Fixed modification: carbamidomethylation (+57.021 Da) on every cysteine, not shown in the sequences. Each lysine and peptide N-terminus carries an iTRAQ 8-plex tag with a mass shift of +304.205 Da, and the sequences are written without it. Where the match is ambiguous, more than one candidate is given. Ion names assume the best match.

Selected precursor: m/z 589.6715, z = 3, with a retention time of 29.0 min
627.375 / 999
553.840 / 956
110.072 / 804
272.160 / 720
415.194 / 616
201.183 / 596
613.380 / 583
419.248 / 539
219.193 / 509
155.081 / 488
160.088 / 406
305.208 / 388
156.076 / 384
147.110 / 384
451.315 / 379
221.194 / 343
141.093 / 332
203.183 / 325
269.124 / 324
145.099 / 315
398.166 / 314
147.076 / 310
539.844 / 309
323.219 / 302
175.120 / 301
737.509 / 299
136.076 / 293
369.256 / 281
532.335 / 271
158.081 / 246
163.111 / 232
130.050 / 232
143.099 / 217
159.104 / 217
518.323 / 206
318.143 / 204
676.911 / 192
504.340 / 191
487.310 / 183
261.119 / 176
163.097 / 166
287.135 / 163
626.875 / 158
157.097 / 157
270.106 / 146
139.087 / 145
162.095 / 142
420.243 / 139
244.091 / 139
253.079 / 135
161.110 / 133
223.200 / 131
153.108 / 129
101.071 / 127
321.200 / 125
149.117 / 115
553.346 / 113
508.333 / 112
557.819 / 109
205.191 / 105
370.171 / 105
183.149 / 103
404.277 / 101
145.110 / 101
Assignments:
147.076	y1
261.119	y2
318.143	y3
415.194	y4
737.509	b1
369.256	b1++
518.323	b5++
553.840	b6++
627.375	b7++
676.911	b8++
130.050	y1-NH3
244.091	y2-NH3
398.166	y4-NH3
269.124	internal PGN
370.171	internal PSGGA
101.071	Q immonium
Proposed peptide: KPSGGAFVPGNQ
P(correct): 0.99
PTMs: only the fixed ones
Monoisotopic mass: 1765.9936 Da
Mass error: -0.5 ppm
Cleavages seen: 8 of 11
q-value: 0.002
Taxon: Penaeus vannamei
Order not shown by the fragments: P2-G5

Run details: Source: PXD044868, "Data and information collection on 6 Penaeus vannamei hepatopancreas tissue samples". Source organism: Penaeus vannamei. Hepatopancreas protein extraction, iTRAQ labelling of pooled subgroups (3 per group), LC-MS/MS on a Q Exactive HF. The sample: material: hepatopancreas; treatment: white spot syndrome virus infection; time: 12 h post infection. The digest was prepared with trypsin. Tandem mass spectra were obtained on Q Exactive HF.